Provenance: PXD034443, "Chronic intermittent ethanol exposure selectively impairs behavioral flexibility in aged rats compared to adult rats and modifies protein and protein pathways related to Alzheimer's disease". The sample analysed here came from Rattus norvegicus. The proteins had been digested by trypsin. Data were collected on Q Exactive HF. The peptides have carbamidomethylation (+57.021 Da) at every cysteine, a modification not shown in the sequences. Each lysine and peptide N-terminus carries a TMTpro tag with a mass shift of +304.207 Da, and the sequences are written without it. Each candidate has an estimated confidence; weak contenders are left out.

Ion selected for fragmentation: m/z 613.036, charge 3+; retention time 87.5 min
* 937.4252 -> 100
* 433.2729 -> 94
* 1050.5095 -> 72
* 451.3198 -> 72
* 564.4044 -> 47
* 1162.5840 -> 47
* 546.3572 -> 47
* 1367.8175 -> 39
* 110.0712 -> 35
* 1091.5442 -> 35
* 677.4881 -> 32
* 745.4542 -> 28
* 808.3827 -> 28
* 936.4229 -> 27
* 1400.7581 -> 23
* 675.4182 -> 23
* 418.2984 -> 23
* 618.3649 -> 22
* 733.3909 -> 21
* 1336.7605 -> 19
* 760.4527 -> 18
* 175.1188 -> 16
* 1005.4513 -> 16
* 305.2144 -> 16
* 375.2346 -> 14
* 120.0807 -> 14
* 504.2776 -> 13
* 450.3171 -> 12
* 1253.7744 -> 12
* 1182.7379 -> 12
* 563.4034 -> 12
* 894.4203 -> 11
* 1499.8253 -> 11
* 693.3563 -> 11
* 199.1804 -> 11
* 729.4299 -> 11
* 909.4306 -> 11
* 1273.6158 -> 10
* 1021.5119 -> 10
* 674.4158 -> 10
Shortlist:
1. QPESNLGIEIK isolated at M+1 30%
2. VDAIGLEIVDGK 25%
Measured neutral mass: 1836.086 Da (M+1 peak)
Peaks accounted for, assuming the first: [(451.3198, "y1+"), (564.4044, "y2+"), (433.2729, "b1+"), (305.2144, "intact tag")]
Probably mixed in: ICDDELILIK [z=3] - y3+ 677.4881, b3+ 693.3563, b4+ 808.3827, b5+ 937.4252, b6+ 1050.5095